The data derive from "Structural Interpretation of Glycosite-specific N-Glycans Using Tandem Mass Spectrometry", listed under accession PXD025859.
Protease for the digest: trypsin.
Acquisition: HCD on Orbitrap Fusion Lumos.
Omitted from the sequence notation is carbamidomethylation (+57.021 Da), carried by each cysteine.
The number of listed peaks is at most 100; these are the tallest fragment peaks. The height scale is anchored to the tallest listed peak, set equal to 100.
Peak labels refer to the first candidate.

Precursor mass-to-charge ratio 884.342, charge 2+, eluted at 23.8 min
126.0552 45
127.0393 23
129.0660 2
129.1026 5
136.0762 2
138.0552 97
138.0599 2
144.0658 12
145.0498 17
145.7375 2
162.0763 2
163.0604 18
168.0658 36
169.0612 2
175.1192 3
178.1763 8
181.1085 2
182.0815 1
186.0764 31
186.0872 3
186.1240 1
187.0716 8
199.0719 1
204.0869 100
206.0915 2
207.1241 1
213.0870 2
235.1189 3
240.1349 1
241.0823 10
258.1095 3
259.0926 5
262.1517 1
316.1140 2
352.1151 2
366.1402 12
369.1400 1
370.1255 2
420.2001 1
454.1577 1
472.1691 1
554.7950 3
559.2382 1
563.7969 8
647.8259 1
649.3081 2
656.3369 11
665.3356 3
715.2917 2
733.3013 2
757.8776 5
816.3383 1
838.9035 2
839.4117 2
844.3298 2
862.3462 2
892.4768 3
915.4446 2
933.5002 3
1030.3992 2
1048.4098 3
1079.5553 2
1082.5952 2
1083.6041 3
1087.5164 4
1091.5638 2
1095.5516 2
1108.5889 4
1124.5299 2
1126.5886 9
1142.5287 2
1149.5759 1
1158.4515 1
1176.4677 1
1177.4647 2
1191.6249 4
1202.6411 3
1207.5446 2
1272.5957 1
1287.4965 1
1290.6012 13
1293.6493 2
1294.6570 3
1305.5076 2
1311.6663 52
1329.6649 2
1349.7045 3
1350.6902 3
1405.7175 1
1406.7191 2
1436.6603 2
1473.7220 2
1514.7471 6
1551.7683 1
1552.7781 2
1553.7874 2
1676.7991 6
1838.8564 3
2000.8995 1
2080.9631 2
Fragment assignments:
187.0716: b(2) +EG
733.3013: b(7)
862.3462: b(8) +E
1048.4098: b(10) +GE
1176.4677: b(11) +Q
1305.5076: b(12) +E
316.1140: y(3)-H2O
169.0612: b(2)-H2O
472.1691: b(5)-H2O
715.2917: b(7)-H2O
844.3298: b(8)-H2O
1030.3992: b(10)-H2O
1158.4515: b(11)-H2O
1287.4965: b(12)-H2O
1177.4647: b(11) isotope
Possible sequences:
1) EGSSEKDEGEQEEEEG (90%)
Mods: none
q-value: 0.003
Protein: Neurofilament medium polypeptide (Nefm, P08553)
Observed mass: 1766.669 Da
Peptide ends: one end was not made by the enzyme
Order not shown by the fragments: E1-G2, S3-D7, G9-E10, E13-G16